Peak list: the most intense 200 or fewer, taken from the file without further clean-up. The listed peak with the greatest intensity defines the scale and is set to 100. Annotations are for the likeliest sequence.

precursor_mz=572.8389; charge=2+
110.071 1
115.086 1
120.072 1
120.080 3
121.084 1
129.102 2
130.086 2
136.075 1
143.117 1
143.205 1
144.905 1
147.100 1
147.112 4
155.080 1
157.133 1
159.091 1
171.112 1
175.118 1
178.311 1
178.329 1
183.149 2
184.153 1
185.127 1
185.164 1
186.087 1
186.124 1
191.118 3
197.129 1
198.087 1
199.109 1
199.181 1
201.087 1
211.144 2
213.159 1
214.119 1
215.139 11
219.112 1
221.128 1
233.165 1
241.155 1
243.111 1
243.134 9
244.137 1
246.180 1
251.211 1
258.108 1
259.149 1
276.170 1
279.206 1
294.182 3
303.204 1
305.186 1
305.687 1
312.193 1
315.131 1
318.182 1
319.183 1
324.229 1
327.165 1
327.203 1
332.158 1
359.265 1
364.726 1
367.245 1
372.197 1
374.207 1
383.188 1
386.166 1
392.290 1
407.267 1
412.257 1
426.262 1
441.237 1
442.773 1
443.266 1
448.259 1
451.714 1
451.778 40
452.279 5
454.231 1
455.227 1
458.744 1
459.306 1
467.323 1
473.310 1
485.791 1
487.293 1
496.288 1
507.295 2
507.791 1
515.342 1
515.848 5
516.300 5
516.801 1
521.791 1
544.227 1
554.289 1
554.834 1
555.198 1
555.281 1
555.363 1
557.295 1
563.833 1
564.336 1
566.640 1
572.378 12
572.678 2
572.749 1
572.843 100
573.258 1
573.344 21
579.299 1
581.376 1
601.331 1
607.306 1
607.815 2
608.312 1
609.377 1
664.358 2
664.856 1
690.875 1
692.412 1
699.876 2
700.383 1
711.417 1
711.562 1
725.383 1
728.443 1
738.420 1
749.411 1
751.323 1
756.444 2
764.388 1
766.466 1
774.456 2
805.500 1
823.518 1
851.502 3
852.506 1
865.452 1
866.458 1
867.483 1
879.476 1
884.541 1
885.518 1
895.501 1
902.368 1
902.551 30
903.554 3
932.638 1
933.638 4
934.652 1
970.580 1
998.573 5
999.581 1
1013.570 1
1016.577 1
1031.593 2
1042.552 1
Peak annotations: 120.080 = immonium F; 121.084 = immonium F M+1; 129.102 = y1-H2O; 130.086 = y1-NH3; 147.112 = y1; 183.149 = int. PL-CO; 184.153 = int. PL-CO M+1; 211.144 = int. PL; 215.139 = a2; 243.134 = b2; 244.137 = b2 M+1; 276.170 = y2-H2O; 294.182 = y2; 305.186 = b5²⁺; 305.687 = b5²⁺ M+1; 312.193 = a3; 367.245 = int. PLR; 407.267 = y3; 442.773 = y7-H2O²⁺; 443.266 = y7-NH3²⁺; 451.778 = y7²⁺; 452.279 = y7²⁺ M+1; 496.288 = int. EPLR; 507.295 = y8-H2O²⁺; 507.791 = y8-H2O²⁺ M+1; 516.300 = y8²⁺; 516.801 = y8²⁺ M+1; 563.833 = precursor-H2O²⁺; 564.336 = precursor-H2O²⁺ M+1; 572.843 = precursor²⁺; 573.344 = precursor²⁺ M+1; 581.376 = a5; 609.377 = b5; 692.412 = y5; 738.420 = b6; 756.444 = int. PLRELF; 805.500 = y6; 851.502 = b7; 852.506 = b7 M+1; 884.541 = y7-H2O; 885.518 = y7-NH3; 902.551 = y7; 903.554 = y7 M+1; 970.580 = a8; 998.573 = b8; 999.581 = b8 M+1; 1013.570 = y8-H2O; 1031.593 = y8
Putative peptide: IEPLRELFK
Confidence: very high
Close rivals: n/a
Mods: none; Cleavages seen: 8 of 8; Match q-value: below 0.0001; Observed mass: 1143.663 Da; Termini: one end was not made by the enzyme; Order taken from the database: none

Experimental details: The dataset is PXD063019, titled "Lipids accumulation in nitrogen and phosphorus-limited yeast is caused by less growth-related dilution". Species in the dataset: Yarrowia lipolytica and Rhodotorula toruloides. Sample details: strain: IFO0880; material: cells; method: label-free data-dependent acquisition, Orbitrap Fusion Lumos. Cleaved with trypsin. Fragmented by HCD.